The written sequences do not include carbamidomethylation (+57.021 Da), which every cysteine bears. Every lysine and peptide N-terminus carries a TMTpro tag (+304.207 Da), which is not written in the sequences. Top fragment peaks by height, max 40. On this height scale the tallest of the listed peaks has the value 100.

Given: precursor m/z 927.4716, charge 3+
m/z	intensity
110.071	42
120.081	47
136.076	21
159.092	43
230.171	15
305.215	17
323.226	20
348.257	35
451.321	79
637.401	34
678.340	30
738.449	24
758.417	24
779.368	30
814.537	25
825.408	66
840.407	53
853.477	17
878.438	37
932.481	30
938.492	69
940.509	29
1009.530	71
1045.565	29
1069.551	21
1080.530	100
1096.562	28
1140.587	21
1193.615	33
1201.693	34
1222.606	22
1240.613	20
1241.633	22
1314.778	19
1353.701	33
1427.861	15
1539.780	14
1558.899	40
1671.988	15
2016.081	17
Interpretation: SNGDFLASSGLWTAESDTWK
Reliability: 0.99
Chemical formula: C112[13C]14H188N26[15N]4O40
Precursor mass error: -0.7 ppm
Cleavages seen: 15 of 19
Measured neutral mass: 2779.393 Da
Order not fixed by the main ion series: S1-D4, S9-G10
Peak labels: 451.321 [y1]; 1009.530 [b7]; 938.492 [b6]; 825.408 [b5]; 120.081 [imm(F)]; 159.092 [imm(W)]; 637.401 [y2]; 1353.701 [b11]; 678.340 [b4]; 940.509 [y5]; 1096.562 [b8]; 738.449 [y3]; 1222.606 [b10-H2O]; 1241.633 [y8]; 1140.587 [y7]; 1069.551 [y6]; 1240.613 [b10]; 305.215 [intact tag]; 853.477 [y4]; 1539.780 [b12]

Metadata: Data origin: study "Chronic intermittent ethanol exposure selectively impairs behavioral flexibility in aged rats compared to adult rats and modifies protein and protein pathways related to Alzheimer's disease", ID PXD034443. Taxon: Rattus norvegicus. Recorded for this sample: material: hippocampus; time: young adult (8 weeks old at start); tmt mix: ethanol gavage and water gavage rats; fraction: 3. The protease here was trypsin. The instrument in this experiment was Q Exactive HF.